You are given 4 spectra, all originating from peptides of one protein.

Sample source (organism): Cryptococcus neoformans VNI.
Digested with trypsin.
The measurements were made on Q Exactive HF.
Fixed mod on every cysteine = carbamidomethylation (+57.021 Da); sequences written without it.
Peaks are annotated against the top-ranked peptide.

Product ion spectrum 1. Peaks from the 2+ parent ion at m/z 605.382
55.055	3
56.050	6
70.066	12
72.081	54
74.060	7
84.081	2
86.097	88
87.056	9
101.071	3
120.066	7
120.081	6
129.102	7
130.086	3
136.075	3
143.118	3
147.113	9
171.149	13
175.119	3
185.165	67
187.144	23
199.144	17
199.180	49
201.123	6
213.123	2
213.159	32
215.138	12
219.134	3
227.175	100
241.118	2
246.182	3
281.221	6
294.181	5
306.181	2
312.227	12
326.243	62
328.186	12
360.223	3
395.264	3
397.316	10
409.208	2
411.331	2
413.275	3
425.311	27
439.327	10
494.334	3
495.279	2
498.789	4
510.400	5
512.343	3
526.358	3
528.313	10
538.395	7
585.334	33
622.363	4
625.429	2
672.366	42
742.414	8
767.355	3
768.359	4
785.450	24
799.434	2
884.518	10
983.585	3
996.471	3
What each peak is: [(70.066, "imm P"), (72.081, "imm V"), (84.081, "imm K-NH3"), (86.097, "imm L/I"), (87.056, "imm N"), (129.102, "y1-H2O"), (130.086, "y1-NH3"), (147.113, "y1"), (171.149, "int VV-CO"), (185.165, "int LV-CO"), (199.144, "int VV"), (199.180, "a2"), (201.123, "int LS"), (213.159, "int LV"), (227.175, "b2"), (246.182, "y2"), (312.227, "int LVV"), (326.243, "b3"), (360.223, "y3"), (397.316, "a4"), (425.311, "b4"), (510.400, "a5"), (528.313, "y5"), (538.395, "b5"), (585.334, "y6"), (625.429, "b6"), (672.366, "y7"), (785.450, "y8"), (884.518, "y9"), (983.585, "y10")]
Peptide: LLVVLSGPANVK
Confidence: 0.99

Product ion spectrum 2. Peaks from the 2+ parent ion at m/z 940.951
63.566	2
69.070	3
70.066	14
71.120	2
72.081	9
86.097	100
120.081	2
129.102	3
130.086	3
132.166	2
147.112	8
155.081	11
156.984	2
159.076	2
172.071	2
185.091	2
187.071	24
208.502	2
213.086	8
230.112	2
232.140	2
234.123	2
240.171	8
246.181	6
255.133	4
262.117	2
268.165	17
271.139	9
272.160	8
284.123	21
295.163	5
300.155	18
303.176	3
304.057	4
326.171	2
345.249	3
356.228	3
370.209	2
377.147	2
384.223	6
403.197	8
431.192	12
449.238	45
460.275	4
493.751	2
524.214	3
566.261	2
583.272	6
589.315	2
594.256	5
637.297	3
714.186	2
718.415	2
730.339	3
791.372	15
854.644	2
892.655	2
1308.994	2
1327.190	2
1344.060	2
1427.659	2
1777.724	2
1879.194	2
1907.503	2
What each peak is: [(70.066, "imm P"), (72.081, "imm V"), (86.097, "imm L/I"), (120.081, "imm F"), (129.102, "y1-H2O"), (130.086, "y1-NH3"), (147.112, "y1"), (159.076, "a2"), (185.091, "int PD-CO"), (187.071, "b2"), (213.086, "int PD"), (246.181, "y2"), (272.160, "a3"), (284.123, "int PDA"), (300.155, "b3"), (326.171, "int IPD"), (345.249, "y3"), (431.192, "int PDAF"), (460.275, "y4"), (583.272, "b6"), (589.315, "y5"), (594.256, "int PDAFY"), (730.339, "b7"), (791.372, "y14++")]
Peptide: DAIPDAFYADNVEDVVK
Confidence: 0.99

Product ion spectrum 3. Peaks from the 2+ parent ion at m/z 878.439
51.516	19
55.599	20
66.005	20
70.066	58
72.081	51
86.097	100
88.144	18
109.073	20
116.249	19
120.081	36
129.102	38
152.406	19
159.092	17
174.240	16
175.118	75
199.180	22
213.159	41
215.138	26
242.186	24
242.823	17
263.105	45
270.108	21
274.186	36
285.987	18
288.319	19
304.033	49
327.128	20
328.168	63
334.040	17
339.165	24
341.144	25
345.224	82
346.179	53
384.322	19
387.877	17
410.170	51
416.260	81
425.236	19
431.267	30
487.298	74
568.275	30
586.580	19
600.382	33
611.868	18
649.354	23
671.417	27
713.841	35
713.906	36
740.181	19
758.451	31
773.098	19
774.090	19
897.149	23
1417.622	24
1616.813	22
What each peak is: [(70.066, "imm P"), (72.081, "imm V"), (86.097, "imm L/I"), (159.092, "imm W"), (175.118, "y1"), (215.138, "a2"), (270.108, "int GPD"), (274.186, "y2"), (327.128, "int GGPD"), (339.165, "b4-H2O"), (341.144, "int PDQ"), (345.224, "y3"), (416.260, "y4"), (487.298, "y5"), (600.382, "y6"), (671.417, "y7"), (758.451, "y8")]
Peptide: ELGGPDQDWSALAAAVR
Confidence: 0.99

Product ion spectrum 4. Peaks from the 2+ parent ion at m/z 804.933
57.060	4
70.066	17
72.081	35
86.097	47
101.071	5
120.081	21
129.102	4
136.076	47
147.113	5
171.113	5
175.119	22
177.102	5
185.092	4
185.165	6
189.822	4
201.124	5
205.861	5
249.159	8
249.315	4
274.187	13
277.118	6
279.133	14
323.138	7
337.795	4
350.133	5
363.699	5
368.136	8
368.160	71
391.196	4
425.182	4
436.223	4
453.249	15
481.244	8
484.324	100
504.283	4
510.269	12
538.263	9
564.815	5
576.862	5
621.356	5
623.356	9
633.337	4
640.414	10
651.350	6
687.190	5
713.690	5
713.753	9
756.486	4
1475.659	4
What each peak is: [(70.066, "imm P"), (72.081, "imm V"), (86.097, "imm L/I"), (120.081, "imm F"), (136.076, "imm Y"), (171.113, "int IG"), (175.119, "y1"), (177.102, "a2"), (274.187, "y2"), (368.160, "b3"), (391.196, "int GYIG"), (453.249, "a4"), (481.244, "b4"), (484.324, "y4"), (510.269, "a5"), (538.263, "b5"), (564.815, "y11++"), (621.356, "y12++"), (623.356, "a6"), (633.337, "b6-H2O"), (640.414, "y6"), (651.350, "b6")]
Peptide: FGYIGLGNM[Oxidation]GVPIVR
Confidence: 0.99

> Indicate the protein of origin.
6-phosphogluconate dehydrogenase NADP-binding domain-containing protein (CNAG_00275, J9VEI1).

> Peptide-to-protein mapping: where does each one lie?
FGYIGLGNMGVPIVR (5-19), DAIPDAFYADNVEDVVK (48-64), LLVVLSGPANVK (139-150), ELGGPDQDWSALAAAVR (281-297).

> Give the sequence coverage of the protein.
61 out of 317 residues (19%).